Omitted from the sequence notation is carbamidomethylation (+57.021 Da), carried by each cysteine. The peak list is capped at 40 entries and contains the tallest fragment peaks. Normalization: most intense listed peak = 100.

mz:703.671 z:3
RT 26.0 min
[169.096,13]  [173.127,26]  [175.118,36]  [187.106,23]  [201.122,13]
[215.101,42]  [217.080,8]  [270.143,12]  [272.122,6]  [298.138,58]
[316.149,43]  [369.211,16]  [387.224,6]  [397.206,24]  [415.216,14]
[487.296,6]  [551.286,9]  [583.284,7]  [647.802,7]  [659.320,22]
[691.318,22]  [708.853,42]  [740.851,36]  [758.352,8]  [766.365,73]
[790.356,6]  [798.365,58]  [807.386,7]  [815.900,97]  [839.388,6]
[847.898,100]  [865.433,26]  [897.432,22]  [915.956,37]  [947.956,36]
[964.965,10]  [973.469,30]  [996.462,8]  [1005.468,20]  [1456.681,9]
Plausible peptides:
1) VDTVVDVSEEEAREM[Oxidation]TKR | firm, 99%
Monoisotopic mass: 2108.0056 Da
Share of listed intensity explained: 92%
Backbone bonds with an ion: 10 of 17
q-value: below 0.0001
Species: Flavobacterium johnsoniae
Precursor neutral mass: 2107.991 Da
Residues whose order the peaks leave open: E10-K17
Marked peaks:
- 175.12: y1
- 583.28: y9++
- 647.80: y10++
- 691.32: y11++
- 740.85: y12++
- 798.37: y13++
- 847.90: y14++
- 897.43: y15++
- 947.96: y16++
- 1005.47: y17++
- 215.10: b2
- 316.15: b3
- 415.22: b4
- 487.30: y4-CH4SO
- 551.29: y9-CH4SO++
- 659.32: y11-CH4SO++
- 708.85: y12-CH4SO++
- 766.37: y13-CH4SO++
- 815.90: y14-CH4SO++
- 839.39: y14-NH3++
- 865.43: y15-CH4SO++
- 915.96: y16-CH4SO++
- 973.47: y17-CH4SO++
- 996.46: y17-H2O++
- 298.14: b3-H2O
- 397.21: b4-H2O
- 187.11: a2
- 387.22: a4
- 173.13: internal-TV-CO
- 201.12: internal-TV
- 217.08: internal-DT

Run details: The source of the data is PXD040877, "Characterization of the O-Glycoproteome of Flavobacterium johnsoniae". The sample comes from Flavobacterium johnsoniae UW101. Sample conditions: strain: UW101; material: soluble fraction; extract: SDS-PAGE gel bands, trypsin digest. The proteins had been digested by trypsin. Instrument used: Orbitrap Fusion Lumos.